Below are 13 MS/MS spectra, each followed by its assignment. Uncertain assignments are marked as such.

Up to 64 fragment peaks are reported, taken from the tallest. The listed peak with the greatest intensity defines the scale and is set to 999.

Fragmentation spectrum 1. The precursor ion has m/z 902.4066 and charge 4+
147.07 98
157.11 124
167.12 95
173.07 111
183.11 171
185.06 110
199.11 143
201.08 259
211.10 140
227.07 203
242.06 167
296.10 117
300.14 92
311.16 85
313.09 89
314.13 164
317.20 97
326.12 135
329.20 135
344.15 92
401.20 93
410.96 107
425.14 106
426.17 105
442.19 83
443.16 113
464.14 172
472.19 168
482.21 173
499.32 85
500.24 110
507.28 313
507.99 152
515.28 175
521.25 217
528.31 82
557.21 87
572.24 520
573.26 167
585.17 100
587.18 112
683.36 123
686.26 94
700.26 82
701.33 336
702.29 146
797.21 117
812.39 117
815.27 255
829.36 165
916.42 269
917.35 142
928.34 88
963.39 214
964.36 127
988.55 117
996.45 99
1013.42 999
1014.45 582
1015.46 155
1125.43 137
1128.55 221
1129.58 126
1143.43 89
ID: no reliable match

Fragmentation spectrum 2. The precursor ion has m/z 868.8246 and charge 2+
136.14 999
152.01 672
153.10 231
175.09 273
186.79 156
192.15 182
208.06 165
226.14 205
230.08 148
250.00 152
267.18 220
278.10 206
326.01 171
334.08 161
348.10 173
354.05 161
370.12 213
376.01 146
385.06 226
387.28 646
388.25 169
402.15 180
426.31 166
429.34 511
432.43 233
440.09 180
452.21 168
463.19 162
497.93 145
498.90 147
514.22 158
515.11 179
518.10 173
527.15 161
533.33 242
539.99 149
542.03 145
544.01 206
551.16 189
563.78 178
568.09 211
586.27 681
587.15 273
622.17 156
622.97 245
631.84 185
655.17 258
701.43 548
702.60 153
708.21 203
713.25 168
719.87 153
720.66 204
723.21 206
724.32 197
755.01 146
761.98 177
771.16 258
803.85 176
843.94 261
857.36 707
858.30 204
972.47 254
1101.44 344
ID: VDS(ph)SS(ph)EDGVDAKPDR
Certainty: 0.45
Runners-up: VDSS(ph)S(ph)EDGVDAKPDR 0.30; VDS(ph)S(ph)SEDGVDAKPDR 0.25
Too few site-determining ions to place the modification firmly.
Fragment matches (top candidate): y1 +R (175.09), y3 +PD (387.28), y4 +K (515.11), y5 +A (586.27), y6 +D (701.43), y8 +GV (857.36), y8^2+ (429.34), y9 +D (972.47), y10 +E (1101.44), y13^2+ +S(ph)SS(ph) (761.98), y3-NH3 (370.12), a3 (354.05), y3 isotope (388.25), y5 isotope (587.15), y6 isotope (702.60), y8 isotope (858.30)

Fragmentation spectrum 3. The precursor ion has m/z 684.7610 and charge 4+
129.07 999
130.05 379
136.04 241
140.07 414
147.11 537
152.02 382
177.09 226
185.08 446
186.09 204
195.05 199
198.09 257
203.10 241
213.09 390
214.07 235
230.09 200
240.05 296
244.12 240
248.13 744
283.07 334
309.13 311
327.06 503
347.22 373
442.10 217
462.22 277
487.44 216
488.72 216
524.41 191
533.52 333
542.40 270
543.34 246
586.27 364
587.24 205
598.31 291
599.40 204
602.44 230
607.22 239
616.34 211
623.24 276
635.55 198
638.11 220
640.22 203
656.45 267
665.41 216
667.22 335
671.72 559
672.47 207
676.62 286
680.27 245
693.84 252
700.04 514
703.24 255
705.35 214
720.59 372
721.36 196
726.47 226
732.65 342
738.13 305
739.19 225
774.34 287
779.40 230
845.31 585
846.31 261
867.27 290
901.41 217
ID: ETNVS(ph)KEDT(ph)DQEEKAS(ph)NEDVTK
Certainty: 0.65
Runners-up: ET(ph)NVS(ph)KEDTDQEEKAS(ph)NEDVTK 0.25; ET(ph)NVSKEDT(ph)DQEEKAS(ph)NEDVTK 0.05
Too few site-determining ions to place the modification firmly.
Fragment matches (top candidate): y1 +K (147.11), y2 +T (248.13), y3 +V (347.22), y4 +D (462.22), y6 +NE (705.35), y11^2+ (665.41), b10^2+ (640.22), y1-H2O (129.07), y2-H2O (230.09), y7-H3PO4 (774.34), y8-H3PO4 (845.31), b2-H2O (213.09), a2 (203.10), y8-H3PO4 isotope (846.31)

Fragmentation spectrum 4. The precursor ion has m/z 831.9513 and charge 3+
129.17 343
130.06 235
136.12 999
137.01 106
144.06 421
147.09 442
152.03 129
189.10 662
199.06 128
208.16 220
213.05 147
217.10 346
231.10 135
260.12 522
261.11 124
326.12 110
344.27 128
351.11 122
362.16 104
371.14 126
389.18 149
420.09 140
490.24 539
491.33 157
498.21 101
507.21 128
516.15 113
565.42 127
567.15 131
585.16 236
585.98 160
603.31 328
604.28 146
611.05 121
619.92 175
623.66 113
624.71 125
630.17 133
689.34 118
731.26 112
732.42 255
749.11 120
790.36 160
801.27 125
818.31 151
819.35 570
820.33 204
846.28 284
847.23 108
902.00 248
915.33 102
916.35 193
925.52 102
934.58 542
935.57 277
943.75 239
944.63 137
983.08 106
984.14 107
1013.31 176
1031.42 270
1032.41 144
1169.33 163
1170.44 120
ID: DTYS(ph)DRS(ph)GSS(ph)S(ph)PDSEITELK
Certainty: 0.25
Runners-up: DTYS(ph)DRSGS(ph)S(ph)S(ph)PDSEITELK 0.20; DTYS(ph)DRS(ph)GS(ph)SS(ph)PDSEITELK 0.20; DTYS(ph)DRS(ph)GS(ph)S(ph)SPDSEITELK 0.05; another sequence or form 0.30
Too few site-determining ions to place the modification firmly.
Fragment matches (top candidate): y1 +K (147.09), y2 +L (260.12), y3 +E (389.18), y4 +T (490.24), y5 +I (603.31), y6 +E (732.42), y7 +S (819.35), y8 +D (934.58), y9 +P (1031.42), b2 +DT (217.10), b6 (818.31), b9^2+ +S(ph)GS (565.42), y3-H2O (371.14), y16-H3PO4^2+ (925.52), b2-H2O (199.06), b3-H2O (362.16), a2 (189.10), b9-H3PO4^2+ or y9^2+ (516.15), imm(Y) (136.12), y4 isotope (491.33), y5 isotope (604.28), y7 isotope (820.33), y8 isotope (935.57), y9 isotope (1032.41)

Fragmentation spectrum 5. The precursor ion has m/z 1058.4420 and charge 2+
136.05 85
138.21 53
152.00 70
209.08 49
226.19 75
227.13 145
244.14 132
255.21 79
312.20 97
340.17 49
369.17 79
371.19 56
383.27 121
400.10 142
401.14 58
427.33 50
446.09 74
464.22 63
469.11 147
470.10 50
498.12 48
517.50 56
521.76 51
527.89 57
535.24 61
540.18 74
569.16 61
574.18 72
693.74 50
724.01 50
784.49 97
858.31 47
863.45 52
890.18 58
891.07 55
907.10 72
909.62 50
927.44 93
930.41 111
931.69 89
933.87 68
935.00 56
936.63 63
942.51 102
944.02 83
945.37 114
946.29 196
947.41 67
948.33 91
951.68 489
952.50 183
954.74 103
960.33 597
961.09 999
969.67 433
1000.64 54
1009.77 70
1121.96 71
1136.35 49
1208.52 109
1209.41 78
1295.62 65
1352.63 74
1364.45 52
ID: SRS(ph)SS(ph)VGSSSSYPISSAGPR
Certainty: 0.25
Runners-up: SRSS(ph)S(ph)VGSSSSYPISSAGPR 0.25; SRS(ph)S(ph)SVGSSSSYPISSAGPR 0.20; another sequence or form 0.30
Too few site-determining ions to place the modification firmly.
Fragment matches (top candidate): y6 (574.18), y8 +PI (784.49), y12 (1208.52), y13 +S (1295.62), y14 +G (1352.63), b2 +SR (244.14), b4 +S(ph)S (498.12), y2-NH3 (255.21), y3-NH3 (312.20), y5-H2O (469.11), y9-NH3 (930.41), b2-H2O (226.19), b2-NH3 (227.13), b8-H2O (890.18), y4-NH3 or a3 (383.27), y4 or b4-H3PO4 (400.10), imm(Y) (136.05), y12 isotope (1209.41)

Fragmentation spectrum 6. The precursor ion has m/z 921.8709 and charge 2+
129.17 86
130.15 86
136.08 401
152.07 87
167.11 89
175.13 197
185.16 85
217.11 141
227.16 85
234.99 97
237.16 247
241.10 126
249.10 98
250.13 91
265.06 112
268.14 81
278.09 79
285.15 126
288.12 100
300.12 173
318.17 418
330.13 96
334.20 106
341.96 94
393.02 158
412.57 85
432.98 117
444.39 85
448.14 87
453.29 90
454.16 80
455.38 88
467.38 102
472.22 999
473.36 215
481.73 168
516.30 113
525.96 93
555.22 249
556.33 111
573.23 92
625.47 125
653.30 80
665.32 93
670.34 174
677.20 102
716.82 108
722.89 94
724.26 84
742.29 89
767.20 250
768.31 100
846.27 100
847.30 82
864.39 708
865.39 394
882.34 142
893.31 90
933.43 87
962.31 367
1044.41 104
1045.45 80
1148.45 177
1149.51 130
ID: FSTYSQS(ph)PPDT(ph)PSLR
Certainty: 0.65
Runners-up: FST(ph)YSQSPPDT(ph)PSLR 0.15; FSTYS(ph)QSPPDT(ph)PSLR 0.10; FS(ph)TYSQSPPDT(ph)PSLR 0.10
Too few site-determining ions to place the modification firmly.
Fragment matches (top candidate): y1 +R (175.13), y2 +L (288.12), y4 +PS (472.22), y5 +T(ph) (653.30), y7 +PD (865.39), y8 +P (962.31), y8^2+ (481.73), b2 +FS (234.99), y5-H3PO4 (555.22), y6-H3PO4 (670.34), y8-H3PO4 (864.39), b2-H2O (217.11), b3-H2O (318.17), imm(Y) (136.08), y4 isotope (473.36), y5-H3PO4 isotope (556.33)

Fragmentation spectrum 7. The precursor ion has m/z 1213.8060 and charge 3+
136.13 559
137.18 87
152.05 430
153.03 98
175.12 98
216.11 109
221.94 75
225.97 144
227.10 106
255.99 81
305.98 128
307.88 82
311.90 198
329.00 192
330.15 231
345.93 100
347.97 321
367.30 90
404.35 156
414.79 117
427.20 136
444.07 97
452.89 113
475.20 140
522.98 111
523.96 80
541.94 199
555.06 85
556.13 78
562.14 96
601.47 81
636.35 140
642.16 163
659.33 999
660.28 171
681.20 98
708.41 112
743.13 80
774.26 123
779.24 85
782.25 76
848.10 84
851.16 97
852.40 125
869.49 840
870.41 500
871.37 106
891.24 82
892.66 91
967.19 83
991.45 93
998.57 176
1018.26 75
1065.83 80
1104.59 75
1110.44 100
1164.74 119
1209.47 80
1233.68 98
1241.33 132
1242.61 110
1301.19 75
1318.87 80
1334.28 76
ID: no peptide assigned

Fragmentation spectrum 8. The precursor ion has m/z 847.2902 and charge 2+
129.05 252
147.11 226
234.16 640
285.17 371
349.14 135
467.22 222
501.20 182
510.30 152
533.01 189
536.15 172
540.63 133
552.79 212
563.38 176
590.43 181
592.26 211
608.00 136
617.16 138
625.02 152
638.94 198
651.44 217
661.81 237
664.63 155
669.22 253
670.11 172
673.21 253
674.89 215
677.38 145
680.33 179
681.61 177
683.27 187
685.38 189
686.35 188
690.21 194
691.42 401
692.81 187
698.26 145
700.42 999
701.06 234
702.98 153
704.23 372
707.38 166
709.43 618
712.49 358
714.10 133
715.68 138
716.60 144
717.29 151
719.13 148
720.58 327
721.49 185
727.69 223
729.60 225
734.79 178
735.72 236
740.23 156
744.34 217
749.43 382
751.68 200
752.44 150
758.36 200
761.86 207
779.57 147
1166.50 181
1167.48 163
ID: RKS(ph)LS(ph)DS(ph)ESDDSK
Certainty: 0.55
Runners-up: RKS(ph)LSDS(ph)ES(ph)DDSK 0.25; RKS(ph)LS(ph)DSES(ph)DDSK 0.10; RKSLS(ph)DS(ph)ES(ph)DDSK 0.10
Too few site-determining ions to place the modification firmly.
Fragment matches (top candidate): y1 +K (147.11), y2 +S (234.16), y3 +D (349.14), y6 +ESD (680.33), b2 +RK (285.17), y12-H3PO4^2+ (720.58), b4-H3PO4 (467.22), a5 (704.23), a1 or y1-H2O (129.05), b6-H3PO4 or y7-H3PO4 (749.43)

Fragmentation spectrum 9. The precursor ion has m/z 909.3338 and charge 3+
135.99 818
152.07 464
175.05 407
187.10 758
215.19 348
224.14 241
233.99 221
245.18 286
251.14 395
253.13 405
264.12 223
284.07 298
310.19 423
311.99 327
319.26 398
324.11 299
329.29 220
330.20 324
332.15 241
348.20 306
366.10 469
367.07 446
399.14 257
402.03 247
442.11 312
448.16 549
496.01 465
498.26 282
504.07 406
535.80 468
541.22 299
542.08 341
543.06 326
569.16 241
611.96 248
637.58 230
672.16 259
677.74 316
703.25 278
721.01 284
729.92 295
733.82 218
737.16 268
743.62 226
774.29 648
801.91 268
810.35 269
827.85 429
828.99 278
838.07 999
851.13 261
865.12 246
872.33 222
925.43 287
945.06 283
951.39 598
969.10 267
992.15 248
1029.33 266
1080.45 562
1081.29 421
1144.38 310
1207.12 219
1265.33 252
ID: unassigned

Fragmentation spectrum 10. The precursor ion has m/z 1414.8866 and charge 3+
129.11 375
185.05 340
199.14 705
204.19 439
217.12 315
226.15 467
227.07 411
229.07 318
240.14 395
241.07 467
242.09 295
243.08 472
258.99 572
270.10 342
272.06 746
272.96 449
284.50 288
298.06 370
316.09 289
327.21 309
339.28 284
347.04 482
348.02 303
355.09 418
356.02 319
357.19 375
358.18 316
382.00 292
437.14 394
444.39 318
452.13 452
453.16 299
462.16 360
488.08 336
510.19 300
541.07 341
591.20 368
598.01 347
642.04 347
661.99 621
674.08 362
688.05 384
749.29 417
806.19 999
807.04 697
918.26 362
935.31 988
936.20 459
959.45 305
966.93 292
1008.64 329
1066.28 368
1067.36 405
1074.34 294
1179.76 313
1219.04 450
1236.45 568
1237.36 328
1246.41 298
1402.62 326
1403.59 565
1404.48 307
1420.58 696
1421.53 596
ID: no peptide assigned

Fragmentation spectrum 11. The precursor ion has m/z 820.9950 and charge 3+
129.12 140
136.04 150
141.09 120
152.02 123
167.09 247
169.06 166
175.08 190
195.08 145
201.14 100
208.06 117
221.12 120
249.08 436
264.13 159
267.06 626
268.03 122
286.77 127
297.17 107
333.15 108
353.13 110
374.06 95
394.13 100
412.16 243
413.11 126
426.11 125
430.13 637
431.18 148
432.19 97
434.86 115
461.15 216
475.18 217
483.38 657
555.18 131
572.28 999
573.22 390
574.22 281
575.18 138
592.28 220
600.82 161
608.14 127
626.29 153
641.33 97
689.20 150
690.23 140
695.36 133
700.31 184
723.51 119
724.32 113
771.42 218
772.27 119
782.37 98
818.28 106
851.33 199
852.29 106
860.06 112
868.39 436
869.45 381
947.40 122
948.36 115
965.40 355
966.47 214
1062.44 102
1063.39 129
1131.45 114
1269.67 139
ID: no reliable match

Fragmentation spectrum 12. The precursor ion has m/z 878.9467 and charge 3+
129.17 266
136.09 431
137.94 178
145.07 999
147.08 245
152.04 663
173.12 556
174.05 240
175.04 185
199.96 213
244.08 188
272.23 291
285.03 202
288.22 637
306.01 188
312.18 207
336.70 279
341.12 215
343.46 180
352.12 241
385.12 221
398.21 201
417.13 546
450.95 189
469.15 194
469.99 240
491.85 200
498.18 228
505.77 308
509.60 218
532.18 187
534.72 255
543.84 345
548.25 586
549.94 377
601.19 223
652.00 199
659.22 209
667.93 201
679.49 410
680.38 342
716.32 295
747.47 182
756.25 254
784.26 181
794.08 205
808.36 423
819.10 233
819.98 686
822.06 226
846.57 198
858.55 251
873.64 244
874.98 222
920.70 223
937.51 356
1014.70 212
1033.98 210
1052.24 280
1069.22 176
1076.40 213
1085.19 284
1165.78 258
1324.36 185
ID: not identified

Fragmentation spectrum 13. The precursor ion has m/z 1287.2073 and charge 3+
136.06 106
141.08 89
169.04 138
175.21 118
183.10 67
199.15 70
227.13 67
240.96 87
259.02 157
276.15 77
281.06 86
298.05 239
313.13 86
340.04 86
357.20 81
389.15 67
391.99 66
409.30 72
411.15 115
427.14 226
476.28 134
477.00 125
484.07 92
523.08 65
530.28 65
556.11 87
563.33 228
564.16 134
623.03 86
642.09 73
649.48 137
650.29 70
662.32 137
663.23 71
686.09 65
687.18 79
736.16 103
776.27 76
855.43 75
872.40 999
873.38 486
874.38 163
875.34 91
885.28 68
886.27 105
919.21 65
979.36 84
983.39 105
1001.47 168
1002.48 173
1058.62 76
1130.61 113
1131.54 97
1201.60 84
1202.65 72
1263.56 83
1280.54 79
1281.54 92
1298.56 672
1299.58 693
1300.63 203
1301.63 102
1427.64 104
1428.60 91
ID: no reliable match

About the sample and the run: The sample comes from Mus musculus. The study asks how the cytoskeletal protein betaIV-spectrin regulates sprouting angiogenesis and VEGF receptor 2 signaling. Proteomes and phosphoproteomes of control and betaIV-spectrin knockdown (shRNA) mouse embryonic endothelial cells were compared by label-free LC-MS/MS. Acquisition instrument: Orbitrap Fusion Lumos. MS2 resolution: low (0.5 m/z tolerance).